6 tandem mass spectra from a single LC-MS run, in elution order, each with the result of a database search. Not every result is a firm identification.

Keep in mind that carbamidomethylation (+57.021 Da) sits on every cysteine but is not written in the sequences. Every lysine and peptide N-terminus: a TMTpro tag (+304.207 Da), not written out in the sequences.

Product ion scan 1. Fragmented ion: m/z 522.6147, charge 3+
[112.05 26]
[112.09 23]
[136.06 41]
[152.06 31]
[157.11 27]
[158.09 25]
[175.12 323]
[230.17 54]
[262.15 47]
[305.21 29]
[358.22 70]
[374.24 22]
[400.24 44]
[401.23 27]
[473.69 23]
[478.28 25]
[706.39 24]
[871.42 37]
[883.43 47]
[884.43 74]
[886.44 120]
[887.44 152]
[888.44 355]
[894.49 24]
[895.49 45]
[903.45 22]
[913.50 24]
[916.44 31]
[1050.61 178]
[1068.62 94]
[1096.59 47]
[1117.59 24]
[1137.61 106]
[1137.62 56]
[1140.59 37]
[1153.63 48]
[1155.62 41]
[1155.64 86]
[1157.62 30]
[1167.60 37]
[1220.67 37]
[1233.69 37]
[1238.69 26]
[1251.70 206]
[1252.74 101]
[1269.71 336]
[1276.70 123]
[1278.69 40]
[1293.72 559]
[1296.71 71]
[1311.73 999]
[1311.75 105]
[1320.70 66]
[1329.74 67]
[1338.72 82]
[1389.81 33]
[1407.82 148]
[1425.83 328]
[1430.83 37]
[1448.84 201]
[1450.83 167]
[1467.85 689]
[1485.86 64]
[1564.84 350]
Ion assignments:
175.12 → y1 +R
1068.62 → b4
157.11 → y1-H2O
158.09 → y1-NH3
400.24 → y3-H3PO4
1050.61 → b4-H2O
1137.62 → b5-H3PO4
1293.72 → b6-H3PO4
112.09 → R-NH3 immonium
305.21 → tag ion
Ranking: {"SKEDS(ph)RR": "50%", "S(ph)KEDSRR": "50%"}
Positional isomers that this scan does not fully resolve.

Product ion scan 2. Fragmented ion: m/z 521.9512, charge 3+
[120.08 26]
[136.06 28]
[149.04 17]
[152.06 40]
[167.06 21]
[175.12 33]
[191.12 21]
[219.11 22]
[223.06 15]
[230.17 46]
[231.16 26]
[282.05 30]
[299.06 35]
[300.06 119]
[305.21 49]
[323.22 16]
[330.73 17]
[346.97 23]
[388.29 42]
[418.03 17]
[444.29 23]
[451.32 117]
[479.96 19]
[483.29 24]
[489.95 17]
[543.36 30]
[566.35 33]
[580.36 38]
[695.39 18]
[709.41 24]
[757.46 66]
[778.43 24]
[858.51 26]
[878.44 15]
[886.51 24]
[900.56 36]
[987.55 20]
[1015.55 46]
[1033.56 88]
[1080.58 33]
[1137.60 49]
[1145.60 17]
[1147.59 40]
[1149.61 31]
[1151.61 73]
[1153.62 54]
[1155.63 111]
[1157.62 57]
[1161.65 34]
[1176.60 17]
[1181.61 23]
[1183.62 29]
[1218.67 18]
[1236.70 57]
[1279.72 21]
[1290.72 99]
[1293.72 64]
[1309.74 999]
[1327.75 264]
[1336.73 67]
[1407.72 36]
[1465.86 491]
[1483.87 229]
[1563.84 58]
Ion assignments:
451.32 → y1 +K
580.36 → y2 +E
709.41 → y3 +E
231.16 → b1++ +R
778.43 → y4-H3PO4
543.36 → b2-NH3
757.46 → b4-H3PO4
886.51 → b5-H3PO4
1015.55 → b6-H3PO4
1563.84 → precursor
305.21 → tag ion
Ranking: {"RVQS(ph)EEK": "90%"}

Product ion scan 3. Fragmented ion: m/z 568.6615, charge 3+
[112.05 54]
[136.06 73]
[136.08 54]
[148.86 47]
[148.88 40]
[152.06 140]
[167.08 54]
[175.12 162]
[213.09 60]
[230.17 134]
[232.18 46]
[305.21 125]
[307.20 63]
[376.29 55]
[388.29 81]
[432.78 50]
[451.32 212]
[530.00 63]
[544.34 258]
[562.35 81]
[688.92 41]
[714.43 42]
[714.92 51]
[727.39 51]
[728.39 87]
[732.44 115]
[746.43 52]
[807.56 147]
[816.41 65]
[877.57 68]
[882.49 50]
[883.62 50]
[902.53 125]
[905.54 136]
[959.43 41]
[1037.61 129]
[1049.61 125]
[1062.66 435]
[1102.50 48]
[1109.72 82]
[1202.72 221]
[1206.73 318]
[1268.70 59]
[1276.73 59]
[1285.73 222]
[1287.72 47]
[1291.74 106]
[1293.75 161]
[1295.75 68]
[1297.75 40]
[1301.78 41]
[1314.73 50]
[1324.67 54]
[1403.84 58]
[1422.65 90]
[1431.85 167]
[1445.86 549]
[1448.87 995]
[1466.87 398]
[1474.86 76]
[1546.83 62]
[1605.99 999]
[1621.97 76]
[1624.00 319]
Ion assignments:
175.12 → y1 +R
432.78 → y5++
1062.66 → y7 +PT
1202.72 → y9-H3PO4
544.34 → b3-H3PO4
1431.85 → b9-H3PO4
376.29 → a1
305.21 → tag ion
Ranking: {"VAS(ph)PTSGLKR": "90%"}

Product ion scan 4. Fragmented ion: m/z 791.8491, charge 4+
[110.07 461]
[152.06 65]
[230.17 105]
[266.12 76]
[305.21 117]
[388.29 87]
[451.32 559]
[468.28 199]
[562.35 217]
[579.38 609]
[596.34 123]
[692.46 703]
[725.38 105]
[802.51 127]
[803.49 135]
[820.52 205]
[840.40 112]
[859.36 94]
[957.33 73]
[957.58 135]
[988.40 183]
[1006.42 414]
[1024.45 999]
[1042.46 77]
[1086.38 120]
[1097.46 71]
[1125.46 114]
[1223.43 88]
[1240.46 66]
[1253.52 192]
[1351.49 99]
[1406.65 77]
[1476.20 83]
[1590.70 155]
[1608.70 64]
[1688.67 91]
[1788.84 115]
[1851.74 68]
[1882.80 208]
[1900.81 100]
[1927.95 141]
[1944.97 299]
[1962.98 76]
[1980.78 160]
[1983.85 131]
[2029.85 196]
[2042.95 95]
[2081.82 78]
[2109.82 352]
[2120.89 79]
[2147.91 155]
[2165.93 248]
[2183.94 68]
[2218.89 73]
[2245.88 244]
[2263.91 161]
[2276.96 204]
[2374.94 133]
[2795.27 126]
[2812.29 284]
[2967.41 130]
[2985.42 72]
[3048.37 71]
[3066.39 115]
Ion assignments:
451.32 → y1 +K
579.38 → y2 +Q
692.46 → y3 +L
820.52 → y4 +Q
957.58 → y5 +H
2042.95 → y13
468.28 → b1 +Y
596.34 → b2 +Q
725.38 → b3 +E
840.40 → b4 +D
562.35 → y2-NH3
802.51 → y4-H2O
803.49 → y4-NH3
1944.97 → y13-H3PO4
1024.45 → b6-H3PO4
1406.65 → b9-H3PO4
1688.67 → b11-H3PO4
1851.74 → b12-H3PO4
1980.78 → b13-H3PO4
2109.82 → b14-H3PO4
2374.94 → b16-H3PO4
266.12 → internal HQ
110.07 → H immonium
305.21 → tag ion
Ranking: {"YQEDS(ph)DPERS(ph)DYEEHQLQK": "85%", "YQEDS(ph)DPERSDY(ph)EEHQLQK": "10%"}
Positional isomers that this scan does not fully resolve.

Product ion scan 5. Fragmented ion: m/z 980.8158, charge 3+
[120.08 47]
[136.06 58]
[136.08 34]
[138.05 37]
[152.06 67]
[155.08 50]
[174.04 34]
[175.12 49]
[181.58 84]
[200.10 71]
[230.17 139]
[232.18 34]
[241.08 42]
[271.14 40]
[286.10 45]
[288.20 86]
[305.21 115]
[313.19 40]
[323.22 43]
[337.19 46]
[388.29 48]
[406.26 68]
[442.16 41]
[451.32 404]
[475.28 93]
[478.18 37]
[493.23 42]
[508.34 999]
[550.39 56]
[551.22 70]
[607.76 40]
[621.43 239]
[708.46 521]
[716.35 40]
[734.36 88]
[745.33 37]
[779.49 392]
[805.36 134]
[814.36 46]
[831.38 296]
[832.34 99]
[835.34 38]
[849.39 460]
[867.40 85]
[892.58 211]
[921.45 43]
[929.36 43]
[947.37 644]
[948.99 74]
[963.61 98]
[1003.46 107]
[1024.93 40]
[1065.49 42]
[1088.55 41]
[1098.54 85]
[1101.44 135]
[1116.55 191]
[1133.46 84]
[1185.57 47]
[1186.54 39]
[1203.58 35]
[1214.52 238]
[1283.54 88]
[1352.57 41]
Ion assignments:
451.32 → y1 +K
508.34 → y2 +G
621.43 → y3 +L
708.46 → y4 +S
779.49 → y5 +A
892.58 → y6 +L
963.61 → y7 +A
406.26 → b1 +T
832.34 → b5
947.37 → b6 +D
1101.44 → b8 +PG
1214.52 → b9 +L
475.28 → b2-H3PO4
734.36 → b5-H3PO4
849.39 → b6-H3PO4
929.36 → b6-H2O
1003.46 → b8-H3PO4
1116.55 → b9-H3PO4
1203.58 → b10-H3PO4
1283.54 → b10-H2O
155.08 → internal PG
200.10 → internal AQ
271.14 → internal AQA
313.19 → internal QAL
305.21 → tag ion
Ranking: {"TS(ph)GSDDPGLSSSTDSAQALASLGK": "50%", "TSGS(ph)DDPGLSSSTDSAQALASLGK": "45%"}
Positional isomers that this scan does not fully resolve.

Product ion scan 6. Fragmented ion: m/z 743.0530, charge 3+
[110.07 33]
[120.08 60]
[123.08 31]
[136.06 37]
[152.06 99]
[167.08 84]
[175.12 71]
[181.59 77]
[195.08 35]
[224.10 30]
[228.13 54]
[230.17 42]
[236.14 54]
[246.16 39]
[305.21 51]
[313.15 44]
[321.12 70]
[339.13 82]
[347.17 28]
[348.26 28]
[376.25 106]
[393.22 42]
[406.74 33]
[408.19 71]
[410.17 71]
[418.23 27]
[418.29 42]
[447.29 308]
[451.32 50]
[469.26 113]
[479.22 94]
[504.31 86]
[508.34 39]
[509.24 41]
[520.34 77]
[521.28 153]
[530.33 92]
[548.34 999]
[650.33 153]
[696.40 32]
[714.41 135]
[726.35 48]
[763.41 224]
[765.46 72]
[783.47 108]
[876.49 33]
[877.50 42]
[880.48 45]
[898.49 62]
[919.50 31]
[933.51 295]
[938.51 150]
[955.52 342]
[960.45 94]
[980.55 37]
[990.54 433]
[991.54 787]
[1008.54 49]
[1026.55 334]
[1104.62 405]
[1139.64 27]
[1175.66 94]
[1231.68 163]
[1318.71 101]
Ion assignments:
175.12 → y1 +R
246.16 → y2 +A
393.22 → y3 +F
521.28 → y4 +Q
650.33 → y5 +E
763.41 → y6 +L
876.49 → y7 +L
933.51 → y8 +G
990.54 → y9 +G
1231.68 → y12 +GAI
1318.71 → y13 +S
376.25 → b1 +A
447.29 → b2 +A
548.34 → b3 +T
530.33 → b3-H2O
714.41 → b5-H3PO4
898.49 → b7-H3PO4
955.52 → b8-H3PO4
1026.55 → b9-H3PO4
1139.64 → b10-H3PO4
348.26 → a1
520.34 → a3
228.13 → internal IGG
313.15 → internal PSGA
347.17 → internal QFA
120.08 → F immonium
305.21 → tag ion
Ranking: {"AATPS(ph)PSGAIGGLLEQFAR": "98%"}

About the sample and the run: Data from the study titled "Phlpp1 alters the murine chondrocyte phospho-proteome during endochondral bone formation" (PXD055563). The material is from Mus musculus. Recorded for this sample: material: chondrocytes; extract: phosphopeptide enriched (Fe-NTA); fraction: 06. The digestion used trypsin. Recorded on Orbitrap Fusion Lumos.